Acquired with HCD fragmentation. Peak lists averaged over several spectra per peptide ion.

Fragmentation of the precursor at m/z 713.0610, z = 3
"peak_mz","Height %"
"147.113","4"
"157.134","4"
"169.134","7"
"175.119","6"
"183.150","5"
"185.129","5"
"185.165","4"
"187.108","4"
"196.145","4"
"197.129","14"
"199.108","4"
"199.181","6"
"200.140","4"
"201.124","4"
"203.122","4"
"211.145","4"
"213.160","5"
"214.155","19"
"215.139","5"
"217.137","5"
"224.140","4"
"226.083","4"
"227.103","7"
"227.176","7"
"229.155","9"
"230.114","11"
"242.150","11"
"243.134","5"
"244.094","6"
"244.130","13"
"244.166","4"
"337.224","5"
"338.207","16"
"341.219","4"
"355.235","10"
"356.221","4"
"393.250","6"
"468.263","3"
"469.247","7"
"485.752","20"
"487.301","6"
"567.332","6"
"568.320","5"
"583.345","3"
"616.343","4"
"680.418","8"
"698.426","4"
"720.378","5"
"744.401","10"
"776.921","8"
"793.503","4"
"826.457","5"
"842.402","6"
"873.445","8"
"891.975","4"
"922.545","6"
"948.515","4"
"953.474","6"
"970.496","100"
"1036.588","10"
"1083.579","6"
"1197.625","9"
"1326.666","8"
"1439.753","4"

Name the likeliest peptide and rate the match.
1. QLLMVLLENIPEQESRPK	0.99

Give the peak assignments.
147.11  y1
244.17  y2
487.30  y4
616.34  y5
744.40  y6
873.45  y7
970.50  y8
485.75  y8^2
1083.58  y9
1197.63  y10
1326.67  y11
1439.75  y12
720.38  y12^2
776.92  y13^2
826.46  y14^2
891.98  y15^2
948.52  y16^2
242.15  b2
355.24  b3
698.43  b6
953.47  y8-17
224.14  b2-18
337.22  b3-18
338.21  b3-17
468.26  b4-18
469.25  b4-17
567.33  b5-18
568.32  b5-17
680.42  b6-18
793.50  b7-18
922.55  b8-18
1036.59  b9-18
214.16  a2
183.15  internal-IP-28
185.17  internal-VL-28
199.11  internal-PE-28
199.18  internal-LL-28
211.15  internal-IP
213.16  internal-VL
215.14  internal-LE-28
226.08  internal-EN-18
227.10  internal-PE
227.18  internal-LL
243.13  internal-LE
244.09  internal-EN
356.22  internal-LLE

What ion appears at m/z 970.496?
For m/z 970.496, the assignment is y8: the last 8 residues (PEQESRPK), charge 1+.

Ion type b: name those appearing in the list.
b2, b3 and b6.